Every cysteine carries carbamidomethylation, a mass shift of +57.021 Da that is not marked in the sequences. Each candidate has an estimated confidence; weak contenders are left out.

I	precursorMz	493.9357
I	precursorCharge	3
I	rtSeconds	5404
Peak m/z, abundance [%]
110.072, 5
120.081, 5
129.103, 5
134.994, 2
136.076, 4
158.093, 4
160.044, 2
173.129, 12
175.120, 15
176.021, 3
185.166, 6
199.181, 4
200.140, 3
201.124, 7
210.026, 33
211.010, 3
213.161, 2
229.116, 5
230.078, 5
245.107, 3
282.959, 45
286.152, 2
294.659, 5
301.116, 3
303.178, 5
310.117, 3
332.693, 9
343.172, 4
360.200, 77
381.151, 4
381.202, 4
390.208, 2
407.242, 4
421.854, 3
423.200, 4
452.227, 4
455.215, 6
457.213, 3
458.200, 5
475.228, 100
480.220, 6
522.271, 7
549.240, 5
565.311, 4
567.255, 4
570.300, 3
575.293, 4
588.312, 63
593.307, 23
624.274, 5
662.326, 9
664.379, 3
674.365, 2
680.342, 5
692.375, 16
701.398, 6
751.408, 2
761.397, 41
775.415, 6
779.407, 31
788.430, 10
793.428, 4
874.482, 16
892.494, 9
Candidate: VLGHDAVSILDGGAR 0.99
Error: +0.8 ppm
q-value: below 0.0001
Peak identities: 110.072 is imm H, 158.093 is y1-NH3, 173.129 is internal SI-CO, 175.120 is y1, 185.166 is a2, 201.124 is internal SI, 213.161 is b2, 230.078 is internal DGG, 286.152 is y3-NH3, 294.659 is y6 2+, 301.116 is internal DGGA, 303.178 is y3, 310.117 is internal GHD, 343.172 is y4-NH3, 360.200 is y4, 381.151 is internal GHDA, 381.202 is b8-H2O 2+, 390.208 is b8 2+, 407.242 is b4, 423.200 is internal LGHD, 457.213 is y5-H2O, 458.200 is y5-NH3, 475.228 is y5, 522.271 is b5, 565.311 is a6, 570.300 is y6-H2O, 575.293 is b6-H2O, 588.312 is y6, 593.307 is b6, 664.379 is a7, 674.365 is b7-H2O, 692.375 is b7, 701.398 is y7, 751.408 is a8, 761.397 is b8-H2O, 779.407 is b8, 788.430 is y8, 874.482 is b9-H2O, 892.494 is b9

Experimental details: Cleavage enzyme: trypsin. These spectra were measured on Q Exactive.